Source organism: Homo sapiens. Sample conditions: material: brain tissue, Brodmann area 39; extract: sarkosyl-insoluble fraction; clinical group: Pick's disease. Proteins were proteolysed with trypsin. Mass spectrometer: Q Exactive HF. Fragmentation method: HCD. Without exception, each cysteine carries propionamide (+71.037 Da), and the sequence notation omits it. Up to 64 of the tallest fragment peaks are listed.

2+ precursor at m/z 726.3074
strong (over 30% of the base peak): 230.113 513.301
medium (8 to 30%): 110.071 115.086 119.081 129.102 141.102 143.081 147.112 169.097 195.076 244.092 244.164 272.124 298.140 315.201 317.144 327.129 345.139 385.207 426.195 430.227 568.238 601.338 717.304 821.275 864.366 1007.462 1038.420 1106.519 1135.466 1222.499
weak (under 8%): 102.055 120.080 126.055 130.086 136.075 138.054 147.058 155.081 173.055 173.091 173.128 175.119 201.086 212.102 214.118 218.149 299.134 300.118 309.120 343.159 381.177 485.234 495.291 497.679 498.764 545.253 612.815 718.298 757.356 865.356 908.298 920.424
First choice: TQSPCFGDDDPAK, 0.99
Modifications: only the fixed ones | Protein: Secernin-1 (SCRN1, Q12765) | Organism: Homo sapiens | Measured neutral mass: 1450.600 Da | Order not shown by the fragments: T1-Q2, G7-D8
Interpreted peaks: 120.080: imm(F); 129.102: y(1)-H2O; 130.086: y(1)-NH3; 147.112: y(1); 212.102: b(2)-H2O; 218.149: y(2); 230.113: b(2); 299.134: b(3)-H2O; 300.118: b(3)-NH3; 315.201: y(3); 317.144: b(3); 430.227: y(4); 545.253: y(5); 568.238: y(10)++; 717.304: y(7); 864.366: y(8); 1038.420: y(9); 1135.466: y(10); 1222.499: y(11)
Apparently also in the isolation window: GDATVSYEDPPTAK (2+, m/z 725.84): 173.055: b(2); 244.092: b(3); 345.139: b(4); 513.301: y(5); 1007.462: y(9)